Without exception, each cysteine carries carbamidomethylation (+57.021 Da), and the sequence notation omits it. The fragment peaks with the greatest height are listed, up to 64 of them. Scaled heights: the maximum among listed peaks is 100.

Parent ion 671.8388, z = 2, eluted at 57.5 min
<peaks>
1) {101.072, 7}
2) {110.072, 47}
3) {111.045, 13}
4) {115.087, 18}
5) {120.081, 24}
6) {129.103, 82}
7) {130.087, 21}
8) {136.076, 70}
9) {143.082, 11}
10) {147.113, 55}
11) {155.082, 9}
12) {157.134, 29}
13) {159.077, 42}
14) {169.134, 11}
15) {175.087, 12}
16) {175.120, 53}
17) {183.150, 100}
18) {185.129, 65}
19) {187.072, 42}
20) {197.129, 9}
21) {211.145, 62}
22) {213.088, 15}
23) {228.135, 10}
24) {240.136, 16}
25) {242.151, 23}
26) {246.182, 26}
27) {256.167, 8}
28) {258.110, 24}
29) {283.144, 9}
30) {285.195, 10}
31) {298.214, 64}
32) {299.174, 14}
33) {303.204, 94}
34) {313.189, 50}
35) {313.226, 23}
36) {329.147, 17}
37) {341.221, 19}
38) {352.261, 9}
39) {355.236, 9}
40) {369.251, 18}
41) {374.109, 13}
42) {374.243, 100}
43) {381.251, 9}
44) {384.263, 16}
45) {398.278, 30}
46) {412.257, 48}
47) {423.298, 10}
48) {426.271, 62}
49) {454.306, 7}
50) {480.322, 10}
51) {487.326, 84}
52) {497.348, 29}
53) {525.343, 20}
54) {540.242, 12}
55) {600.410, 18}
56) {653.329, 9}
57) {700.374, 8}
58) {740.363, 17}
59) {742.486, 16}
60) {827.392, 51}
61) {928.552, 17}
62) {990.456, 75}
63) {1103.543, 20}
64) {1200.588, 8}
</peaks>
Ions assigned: 175.120 = y1+ +R, 540.242 = y4+ +SYD, 653.329 = y5+ +L, 740.363 = y6+ +S, 827.392 = y7+ +S, 990.456 = y8+ +Y, 1103.543 = y9+ +L, 1200.588 = y10+ +P, 143.082 = b2+ +AA, 240.136 = b3+ +P, 115.087 = a2+, 136.076 = imm(Y)
Assignment: AAPLYSSLSYDR
Confidence in the match: 0.99
Modified residues: none
Elemental formula: C60H91N15O20
Error: +4.9 ppm
Share of listed intensity explained: 19%
Bonds covered: 8 of 11
Taxon: Kuenenia stuttgartiensis
Neutral mass: 1341.663 Da

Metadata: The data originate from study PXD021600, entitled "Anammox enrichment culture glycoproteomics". Species listed for the study: Candidatus Kuenenia stuttgartensis and Candidatus Brocadia sapporoensis. Sample conditions: material: enrichment culture biomass. Enzyme: trypsin. Spectra from Q Exactive, fragmentation method HCD.